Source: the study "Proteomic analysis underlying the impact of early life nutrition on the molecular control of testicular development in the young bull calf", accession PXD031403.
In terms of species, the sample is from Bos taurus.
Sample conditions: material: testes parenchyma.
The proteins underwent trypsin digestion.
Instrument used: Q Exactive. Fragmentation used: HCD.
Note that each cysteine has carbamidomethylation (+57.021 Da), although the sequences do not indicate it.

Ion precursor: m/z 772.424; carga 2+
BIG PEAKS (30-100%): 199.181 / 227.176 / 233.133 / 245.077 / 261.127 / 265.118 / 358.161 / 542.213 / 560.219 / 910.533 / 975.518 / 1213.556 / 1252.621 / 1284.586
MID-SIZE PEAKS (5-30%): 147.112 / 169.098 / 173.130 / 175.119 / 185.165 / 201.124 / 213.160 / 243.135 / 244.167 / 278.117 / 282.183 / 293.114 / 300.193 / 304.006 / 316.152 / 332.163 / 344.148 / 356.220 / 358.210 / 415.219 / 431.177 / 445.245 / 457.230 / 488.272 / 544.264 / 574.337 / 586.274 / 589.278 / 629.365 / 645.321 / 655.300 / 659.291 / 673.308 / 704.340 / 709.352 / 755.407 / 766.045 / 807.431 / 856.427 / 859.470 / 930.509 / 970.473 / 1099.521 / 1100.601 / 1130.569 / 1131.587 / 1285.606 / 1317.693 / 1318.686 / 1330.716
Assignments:
  147.112 y1
  358.210 y4
  445.245 y5
  629.365 y7
  910.533 y10
  1317.693 y13
  227.176 b2
  356.220 b3
  199.181 a2
  1318.686 y13 iso1
Peptide call: IIEYDPAIAISPGGK, strong
Mods: none
Molecular formula: C71H114N16O22
Calculated monoisotopic mass: 1542.8294 Da
Matched intensity: 14%
Bond coverage: 7 of 14
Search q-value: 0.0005
Neutral mass: 1542.833 Da
Likely co-fragmented peptide: M[Oxidation]LANENFEEYLR/2 at m/z 772.85, with y1 175.119, b2 261.127, b3 332.163, y5 709.352, y6 856.427, y7 970.473, y9 1213.556, y10 1284.586